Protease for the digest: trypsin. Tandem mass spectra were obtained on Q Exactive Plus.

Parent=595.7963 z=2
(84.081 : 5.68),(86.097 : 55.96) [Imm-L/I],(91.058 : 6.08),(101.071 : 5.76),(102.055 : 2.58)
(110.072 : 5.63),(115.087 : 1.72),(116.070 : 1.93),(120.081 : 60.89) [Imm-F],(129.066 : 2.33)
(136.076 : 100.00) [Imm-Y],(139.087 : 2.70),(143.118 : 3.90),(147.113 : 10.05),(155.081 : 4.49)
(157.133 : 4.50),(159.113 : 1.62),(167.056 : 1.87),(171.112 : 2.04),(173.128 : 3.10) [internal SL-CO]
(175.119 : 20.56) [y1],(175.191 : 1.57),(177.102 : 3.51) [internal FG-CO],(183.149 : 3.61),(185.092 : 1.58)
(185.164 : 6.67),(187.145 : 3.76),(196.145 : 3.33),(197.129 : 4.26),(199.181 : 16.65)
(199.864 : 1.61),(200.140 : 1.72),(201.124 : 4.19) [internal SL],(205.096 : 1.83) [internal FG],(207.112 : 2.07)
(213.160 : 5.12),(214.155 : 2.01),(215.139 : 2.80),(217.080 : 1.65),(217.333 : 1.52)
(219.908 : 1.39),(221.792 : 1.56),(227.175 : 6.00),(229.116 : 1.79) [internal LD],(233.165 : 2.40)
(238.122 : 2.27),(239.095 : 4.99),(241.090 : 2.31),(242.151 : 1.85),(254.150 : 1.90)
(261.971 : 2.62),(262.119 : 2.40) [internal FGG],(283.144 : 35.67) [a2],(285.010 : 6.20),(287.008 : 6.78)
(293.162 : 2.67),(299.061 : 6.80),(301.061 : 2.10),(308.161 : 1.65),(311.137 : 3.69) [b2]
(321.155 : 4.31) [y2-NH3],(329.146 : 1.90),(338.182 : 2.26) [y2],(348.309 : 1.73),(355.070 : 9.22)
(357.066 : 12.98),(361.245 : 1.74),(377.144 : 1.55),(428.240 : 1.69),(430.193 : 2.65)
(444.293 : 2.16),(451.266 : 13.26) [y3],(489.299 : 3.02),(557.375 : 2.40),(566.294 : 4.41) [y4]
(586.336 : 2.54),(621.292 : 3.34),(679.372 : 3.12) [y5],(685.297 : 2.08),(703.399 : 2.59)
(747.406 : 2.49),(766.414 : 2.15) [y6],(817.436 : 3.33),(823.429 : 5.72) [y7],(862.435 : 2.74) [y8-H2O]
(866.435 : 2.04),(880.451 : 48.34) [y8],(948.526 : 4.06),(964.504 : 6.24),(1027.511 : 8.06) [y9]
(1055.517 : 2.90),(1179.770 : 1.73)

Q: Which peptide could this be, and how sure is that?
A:
1) YFGGSLDLYR (confidence 0.99)
Probable second peptide in the scan: LLFNDVQTLK, 2+, precursor 595.84. Ions: 147.113 (y1), 227.175 (b2), 361.245 (y3), 489.299 (y4), 703.399 (y6), 817.436 (y7), 964.504 (y8)